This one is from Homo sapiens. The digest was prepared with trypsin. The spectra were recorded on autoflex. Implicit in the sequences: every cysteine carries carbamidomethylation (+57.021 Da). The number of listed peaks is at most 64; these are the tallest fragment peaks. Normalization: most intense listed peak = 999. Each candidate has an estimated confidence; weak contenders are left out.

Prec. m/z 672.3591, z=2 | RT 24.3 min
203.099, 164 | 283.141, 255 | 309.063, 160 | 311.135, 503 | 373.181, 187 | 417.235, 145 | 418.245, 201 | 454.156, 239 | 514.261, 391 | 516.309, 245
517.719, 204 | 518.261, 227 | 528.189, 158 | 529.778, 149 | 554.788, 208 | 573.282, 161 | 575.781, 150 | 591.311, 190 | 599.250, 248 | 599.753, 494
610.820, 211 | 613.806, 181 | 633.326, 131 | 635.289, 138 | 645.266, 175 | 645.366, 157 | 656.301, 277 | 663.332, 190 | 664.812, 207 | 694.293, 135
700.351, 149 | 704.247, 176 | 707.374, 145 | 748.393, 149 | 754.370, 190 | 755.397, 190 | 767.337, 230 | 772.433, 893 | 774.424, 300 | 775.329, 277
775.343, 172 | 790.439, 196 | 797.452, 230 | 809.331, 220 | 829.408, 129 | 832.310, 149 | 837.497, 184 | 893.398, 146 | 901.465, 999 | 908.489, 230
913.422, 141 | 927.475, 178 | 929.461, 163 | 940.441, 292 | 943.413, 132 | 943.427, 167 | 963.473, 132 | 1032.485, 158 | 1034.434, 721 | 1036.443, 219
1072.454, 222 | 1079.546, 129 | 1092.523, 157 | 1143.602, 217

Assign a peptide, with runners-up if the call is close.
- VTELEQQVAQAK, 0.99

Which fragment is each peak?
y(8): 901.465
y(7): 772.433
y(5): 516.309
y(10): 1143.602
y(7)-17: 755.397
b(8): 927.475
b(6): 700.351

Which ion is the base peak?
At m/z 901.465 the ion is y(8), which denotes the last 8 residues (EQQVAQAK), charge 1+.